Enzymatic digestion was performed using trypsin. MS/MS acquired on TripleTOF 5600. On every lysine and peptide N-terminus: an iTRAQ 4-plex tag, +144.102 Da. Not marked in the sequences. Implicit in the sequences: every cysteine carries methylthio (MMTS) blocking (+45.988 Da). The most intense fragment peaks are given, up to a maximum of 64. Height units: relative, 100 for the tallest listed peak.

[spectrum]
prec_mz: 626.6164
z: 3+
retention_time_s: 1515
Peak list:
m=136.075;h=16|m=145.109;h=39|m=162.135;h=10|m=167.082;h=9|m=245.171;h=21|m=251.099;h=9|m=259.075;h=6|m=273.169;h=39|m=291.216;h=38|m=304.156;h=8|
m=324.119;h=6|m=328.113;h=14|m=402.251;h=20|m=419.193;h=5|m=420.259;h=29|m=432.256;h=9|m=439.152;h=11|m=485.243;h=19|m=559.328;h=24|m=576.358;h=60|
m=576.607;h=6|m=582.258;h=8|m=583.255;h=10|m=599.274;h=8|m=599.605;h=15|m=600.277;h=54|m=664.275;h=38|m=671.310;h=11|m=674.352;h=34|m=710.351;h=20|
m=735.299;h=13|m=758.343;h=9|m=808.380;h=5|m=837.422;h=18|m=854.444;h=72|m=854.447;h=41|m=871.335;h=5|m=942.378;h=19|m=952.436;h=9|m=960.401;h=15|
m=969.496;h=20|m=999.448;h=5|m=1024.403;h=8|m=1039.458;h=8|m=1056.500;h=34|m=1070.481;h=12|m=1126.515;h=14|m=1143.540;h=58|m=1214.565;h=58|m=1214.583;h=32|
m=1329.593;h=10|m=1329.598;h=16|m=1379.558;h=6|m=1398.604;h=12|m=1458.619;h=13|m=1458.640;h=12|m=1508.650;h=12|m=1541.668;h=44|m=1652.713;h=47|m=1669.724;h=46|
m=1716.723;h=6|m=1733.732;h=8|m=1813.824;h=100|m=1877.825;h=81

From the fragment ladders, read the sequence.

Precursor m/z 626.6164 at 3+ works out to 1876.827 Da neutral mass.

Reading from the C-terminal end, the y series starts at water plus a proton (19.018):
y1 291.216: +272.198 = K(+144.10)
y2 420.259: +129.043 = E
y3 576.358: +156.099 = R
y5 854.447: +278.089 = a gap (could be D + Y, or F + M, or M + M(+15.99), in either order)
y7 1056.500: +202.053 = a gap (could be D + S, in either order)
y8 1143.540: +87.040 = S
y9 1214.583: +71.043 = A
y10 1329.598: +115.015 = D
y11 1458.640: +129.042 = E
Final y -> MH+: 419.19 = a gap (could be M(+15.99) + Q, after taking off the terminal +144.10, in either order)

b series, N-terminal residue first, counted from a proton (1.007):
b1 273.169: +272.162 = Q with the terminal +144.10
b? 664.275: +391.106 = a stretch that the mass alone does not identify
b? 735.299: +71.024 = A
b? 1024.403: +289.104 = a stretch that the mass alone does not identify

Joining the ladders at b 273.169 and y 1458.640: 147.03 = M(+15.99)

From these steps alone: QM[Oxidation]EDAS<202.053><278.089>REK.

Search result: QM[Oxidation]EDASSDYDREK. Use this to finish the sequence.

202.053 Da is SD, whose residues add up to 202.059.
278.089 Da is YD, whose residues add up to 278.090.
Peptide mass: 1876.835 Da (calculated).

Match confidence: near certain
Peaks accounted for:
* 136.08 = imm. Y
* 145.11 = tag ion
* 245.17 = a1
* 273.17 = b1
* 291.22 = y1
* 402.25 = y2-H2O
* 420.26 = y2
* 485.24 = y6++
* 559.33 = y3-NH3
* 576.36 = y3
* 599.27 = y9-NH3++
* 600.28 = b4-CH4SO
* 664.28 = b4
* 671.31 = b5-CH4SO
* 674.35 = y4-NH3
* 735.30 = b5
* 758.34 = b6-CH4SO
* 837.42 = y5-NH3
* 854.45 = y5
* 952.44 = y6-NH3
* 960.40 = b8-CH4SO
* 1024.40 = b8
* 1056.50 = y7
* 1126.52 = y8-NH3
* 1143.54 = y8
* 1214.58 = y9
* 1329.60 = y10
* 1458.62 = b11
* 1458.64 = y11